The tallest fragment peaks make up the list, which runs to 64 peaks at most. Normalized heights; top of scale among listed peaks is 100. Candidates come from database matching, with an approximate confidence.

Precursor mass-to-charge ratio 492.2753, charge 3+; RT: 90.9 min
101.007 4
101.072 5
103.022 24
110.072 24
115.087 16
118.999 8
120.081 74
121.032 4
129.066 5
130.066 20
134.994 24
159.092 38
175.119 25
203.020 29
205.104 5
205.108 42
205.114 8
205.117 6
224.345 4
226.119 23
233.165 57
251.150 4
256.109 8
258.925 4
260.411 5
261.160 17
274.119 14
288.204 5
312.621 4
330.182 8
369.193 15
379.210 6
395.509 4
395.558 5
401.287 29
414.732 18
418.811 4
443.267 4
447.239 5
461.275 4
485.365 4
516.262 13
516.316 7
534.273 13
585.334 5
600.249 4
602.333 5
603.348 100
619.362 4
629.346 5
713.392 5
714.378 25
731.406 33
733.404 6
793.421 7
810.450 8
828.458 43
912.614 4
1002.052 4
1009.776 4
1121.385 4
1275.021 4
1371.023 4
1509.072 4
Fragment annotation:
y1 +R	175.119
y2 +L	288.204
y3 +L	401.287
y4 +D	516.316
y5 +S	603.348
y6 +Q	731.406
y7 +P	828.458
y7²⁺	414.732
b2 +FL	261.160
b3 +W	447.239
b4 +S	534.273
y5-H2O	585.334
y6-H2O	713.392
y6-NH3	714.378
y7-H2O	810.450
b4-H2O	516.262
b5-H2O	629.346
a2	233.165
int. PQ	226.119
int. WS-H2O	256.109
int. WS	274.119
immonium Q	101.072
immonium F	120.081
immonium W	159.092
Proposed sequence: FLWSLPQSDLLR (99%)
Mods: none; Molecular formula: C70H107N17O18; Theoretical neutral mass: 1473.7980 Da; Mass error: +4.1 ppm; Share of listed intensity explained: 62%; Backbone bonds with an ion: 10 of 11; Protein's organism: Homo sapiens; Order not fixed by the main ion series: F1-L2

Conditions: The sample is from Homo sapiens. The sample: strain: U2OS; material: cells; method: Q Exactive HF. Digestion of the proteins employed trypsin. The spectra were recorded with HCD fragmentation.